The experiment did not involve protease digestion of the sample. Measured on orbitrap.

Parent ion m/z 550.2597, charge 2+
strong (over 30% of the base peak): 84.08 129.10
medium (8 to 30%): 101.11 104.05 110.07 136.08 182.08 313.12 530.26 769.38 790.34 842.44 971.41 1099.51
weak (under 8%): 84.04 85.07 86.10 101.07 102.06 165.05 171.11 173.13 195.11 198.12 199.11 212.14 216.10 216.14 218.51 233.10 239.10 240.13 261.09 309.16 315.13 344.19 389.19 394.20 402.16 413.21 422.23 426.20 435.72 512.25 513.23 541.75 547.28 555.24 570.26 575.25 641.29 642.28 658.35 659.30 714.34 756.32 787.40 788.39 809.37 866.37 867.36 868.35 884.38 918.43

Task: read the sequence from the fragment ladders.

Neutral precursor mass: 1098.505 Da, from m/z 550.2597 at charge 2+.

y series | from C-terminus | start H2O + H+ (19.018):
y1 182.08: +163.06 = Y
y2 313.12: +131.04 = M
y4 570.26: +257.14 = a gap that fits E + K, or R + T (order open)
y? 756.32: +186.06 = a gap that fits W, or A + D, or E + G (order open)
y? 884.38: +128.06 = Q
y? 971.41: +87.03 = S
Gap from the last y ion to MH+: 128.10 = K

The b series is read from the N-terminus and starts from a proton (1.007):
b2 216.14: +215.13 = a gap that fits K + S (order open)
b3 344.19: +128.05 = Q
b? 530.26: +186.07 = a gap that fits W, or A + D, or E + G (order open)
b? 658.35: +128.09 = K
b? 787.40: +129.05 = E
b? 918.43: +131.03 = M
Step from the final b ion to the whole peptide (MH+ - H2O): 163.07 = Y

What the steps support is KSQ(186.07 Da)KEMY; they leave the rest open.

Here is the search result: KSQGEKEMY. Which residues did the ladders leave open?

GE accounts for the 186.07 gap (calc. 186.064).
The whole peptide comes to 1098.502 Da, against 1098.505 measured.

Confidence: 0.99
Matched peaks: 84.04 = immonium E-H2O; 84.08 = immonium K-NH3; 101.07 = immonium Q; 101.11 = a1+; 102.06 = immonium E; 104.05 = immonium M; 136.08 = immonium Y; 182.08 = y1+; 198.12 = b2-H2O+; 199.11 = b2-NH3+; 216.14 = b2+; 313.12 = y2+; 315.13 = internal-QGE; 344.19 = b3+; 389.19 = internal-KEM; 394.20 = b7++; 402.16 = internal-SQGE; 512.25 = b5-H2O+; 513.23 = b5-NH3+; 530.26 = b5+; 541.75 = precursor-NH3++; 570.26 = y4+; 658.35 = b6+; 756.32 = y6+; 769.38 = b7-H2O+; 787.40 = b7+; 866.37 = y7-H2O+; 867.36 = y7-NH3+; 884.38 = y7+; 918.43 = b8+; 971.41 = y8+; 1099.51 = precursor+